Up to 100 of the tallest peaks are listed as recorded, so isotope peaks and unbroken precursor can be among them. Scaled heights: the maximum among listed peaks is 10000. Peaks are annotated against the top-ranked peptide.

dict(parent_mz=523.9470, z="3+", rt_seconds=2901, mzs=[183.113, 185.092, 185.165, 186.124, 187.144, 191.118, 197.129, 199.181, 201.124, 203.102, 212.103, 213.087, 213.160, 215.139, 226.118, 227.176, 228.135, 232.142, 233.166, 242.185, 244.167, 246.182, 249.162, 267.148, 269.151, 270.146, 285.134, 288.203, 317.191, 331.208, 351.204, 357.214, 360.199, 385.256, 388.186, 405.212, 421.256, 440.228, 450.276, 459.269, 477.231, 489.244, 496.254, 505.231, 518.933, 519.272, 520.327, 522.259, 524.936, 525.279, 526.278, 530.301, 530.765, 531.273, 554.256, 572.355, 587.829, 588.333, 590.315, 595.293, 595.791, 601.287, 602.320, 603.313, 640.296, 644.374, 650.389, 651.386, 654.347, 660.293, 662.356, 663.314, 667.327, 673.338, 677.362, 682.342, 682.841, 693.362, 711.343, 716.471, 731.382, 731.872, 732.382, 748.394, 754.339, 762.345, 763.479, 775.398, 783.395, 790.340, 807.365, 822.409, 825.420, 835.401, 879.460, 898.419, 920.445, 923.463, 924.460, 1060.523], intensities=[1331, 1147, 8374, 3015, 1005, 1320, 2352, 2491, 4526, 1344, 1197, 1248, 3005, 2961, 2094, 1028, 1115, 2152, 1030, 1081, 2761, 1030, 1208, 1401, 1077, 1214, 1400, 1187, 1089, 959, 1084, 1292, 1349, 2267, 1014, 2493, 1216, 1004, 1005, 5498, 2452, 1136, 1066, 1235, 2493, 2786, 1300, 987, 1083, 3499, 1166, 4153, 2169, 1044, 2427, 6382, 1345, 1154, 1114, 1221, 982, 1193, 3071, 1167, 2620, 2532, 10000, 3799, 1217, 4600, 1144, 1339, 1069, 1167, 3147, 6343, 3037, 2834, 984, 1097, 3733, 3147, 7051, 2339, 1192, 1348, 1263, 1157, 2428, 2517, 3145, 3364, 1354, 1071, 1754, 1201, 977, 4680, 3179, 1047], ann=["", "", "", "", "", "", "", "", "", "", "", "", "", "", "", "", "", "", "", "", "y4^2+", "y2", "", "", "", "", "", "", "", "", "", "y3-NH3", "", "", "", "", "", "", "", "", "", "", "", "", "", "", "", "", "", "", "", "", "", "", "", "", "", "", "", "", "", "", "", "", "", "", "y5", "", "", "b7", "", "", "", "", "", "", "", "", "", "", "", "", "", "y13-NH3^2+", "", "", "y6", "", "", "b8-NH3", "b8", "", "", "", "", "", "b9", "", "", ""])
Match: GADKSSNFLYLQVK (strong, 90%)
Calculated mass: 1568.8199 Da; Share of listed intensity explained: 14%; Backbone bonds with an ion: 5 of 13; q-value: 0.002; Protein's organism: Homo sapiens; Order not shown by the fragments: G1-N7, L11-Q12, V13-K14

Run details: The specimen is from Homo sapiens. Proteins were proteolysed with trypsin. Peptides were fragmented with HCD and the spectra were recorded on Q Exactive.